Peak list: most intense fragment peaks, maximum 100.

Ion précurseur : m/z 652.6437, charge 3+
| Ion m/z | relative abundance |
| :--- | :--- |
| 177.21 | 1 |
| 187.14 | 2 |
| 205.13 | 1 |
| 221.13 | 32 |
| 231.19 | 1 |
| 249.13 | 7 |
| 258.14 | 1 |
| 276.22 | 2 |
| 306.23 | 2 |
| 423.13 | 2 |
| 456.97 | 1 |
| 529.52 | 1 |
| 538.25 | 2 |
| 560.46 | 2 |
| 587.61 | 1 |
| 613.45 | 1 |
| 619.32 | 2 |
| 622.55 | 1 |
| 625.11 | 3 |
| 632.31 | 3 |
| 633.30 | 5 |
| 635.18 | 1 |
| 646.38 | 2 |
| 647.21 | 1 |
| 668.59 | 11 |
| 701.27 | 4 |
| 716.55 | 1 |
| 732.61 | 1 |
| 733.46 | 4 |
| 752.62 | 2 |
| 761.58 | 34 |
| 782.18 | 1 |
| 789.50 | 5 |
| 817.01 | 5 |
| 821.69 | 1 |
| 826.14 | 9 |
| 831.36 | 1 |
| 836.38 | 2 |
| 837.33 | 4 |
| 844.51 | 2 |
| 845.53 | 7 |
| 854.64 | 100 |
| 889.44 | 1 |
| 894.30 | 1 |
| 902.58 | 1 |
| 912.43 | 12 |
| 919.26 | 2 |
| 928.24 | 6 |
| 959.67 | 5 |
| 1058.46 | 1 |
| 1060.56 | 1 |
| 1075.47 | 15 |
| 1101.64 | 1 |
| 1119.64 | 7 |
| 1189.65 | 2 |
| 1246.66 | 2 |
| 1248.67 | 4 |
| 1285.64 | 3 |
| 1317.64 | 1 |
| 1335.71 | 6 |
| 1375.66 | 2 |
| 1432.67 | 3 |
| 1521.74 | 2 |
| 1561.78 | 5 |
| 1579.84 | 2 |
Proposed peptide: TFGEGESEC(cam)GIRPLFEK (prob. 0.99)
PTMs: carbamidomethylation on C9; Calculated mass: 1954.9095 Da; Bond coverage: 11 of 16; Protein: Prothrombin (F2, A0A6J0U649); Taxon: Pogona vitticeps; Neutral mass: 1954.909 Da; Order taken from the database: G5-E6, G10-I11, P13-L14, F15-K17
Ions assigned:
221.13: a2
249.13: b2
306.23: b3
423.13: y3
560.46: y9^2
619.32: y16^3
625.11: y10^2
633.30: y5
668.59: y11^2
752.62: y13-H2O^2
761.58: y13^2
789.50: y6
817.01: y14-H2O^2
826.14: y14^2
837.33: b8
845.53: y15-H2O^2
854.64: y15^2
928.24: y16^2
959.67: y8
1119.64: y9
1248.67: y10
1335.71: y11
1521.74: y13

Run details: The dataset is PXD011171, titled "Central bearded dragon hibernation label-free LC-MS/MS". Organism: Pogona vitticeps. Enzyme used for proteolysis: trypsin. These spectra were measured on Orbitrap Fusion Lumos. Fragment tolerance: 0.5 m/z.